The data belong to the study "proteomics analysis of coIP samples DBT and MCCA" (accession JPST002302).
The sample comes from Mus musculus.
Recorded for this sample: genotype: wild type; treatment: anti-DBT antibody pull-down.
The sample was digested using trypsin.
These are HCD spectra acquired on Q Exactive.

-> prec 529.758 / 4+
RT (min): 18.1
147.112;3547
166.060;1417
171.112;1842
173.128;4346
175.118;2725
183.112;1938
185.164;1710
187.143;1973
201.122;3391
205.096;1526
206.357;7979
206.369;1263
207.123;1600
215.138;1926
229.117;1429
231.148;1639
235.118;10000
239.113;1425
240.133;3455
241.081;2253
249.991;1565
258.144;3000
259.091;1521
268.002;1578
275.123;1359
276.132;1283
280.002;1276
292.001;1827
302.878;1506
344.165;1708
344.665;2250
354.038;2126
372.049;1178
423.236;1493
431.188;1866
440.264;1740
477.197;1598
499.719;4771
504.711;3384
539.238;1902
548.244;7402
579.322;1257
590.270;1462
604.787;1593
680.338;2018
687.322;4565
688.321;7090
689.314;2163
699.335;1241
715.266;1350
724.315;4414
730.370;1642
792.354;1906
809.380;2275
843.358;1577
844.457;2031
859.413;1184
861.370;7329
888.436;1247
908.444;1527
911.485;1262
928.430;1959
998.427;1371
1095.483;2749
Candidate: KFFQEEVIPHHTEW[Dioxidation]EK - strong, 90%
Mods: dioxidation on W14 | Elemental formula: C98H138N24O29 | Monoisotopic mass: 2115.0062 Da | Matched intensity: 33% | Bonds covered: 9 of 15 | Protein: Long-chain specific acyl-CoA dehydrogenase, mitochondrial (Acadl, P51174) | Protein positions: 66-81 | Observed mass: 2115.003 Da | Stretches of unproven order: K1-F3, Q4-E5, T12-E15
Ions assigned: y1 (147.112), y2-H2O (258.144), b3 (423.236), y6²⁺ (431.188), y3-NH3 (477.197), y7²⁺ (499.719), y8-H2O²⁺ (539.238), y8²⁺ (548.244), y9²⁺ (604.787), b5 (680.338), y5 (724.315), b6-NH3 (792.354), b6 (809.380), y6-H2O (843.358), y6 (861.370), b7 (908.444), y7 (998.427), y8 (1095.483)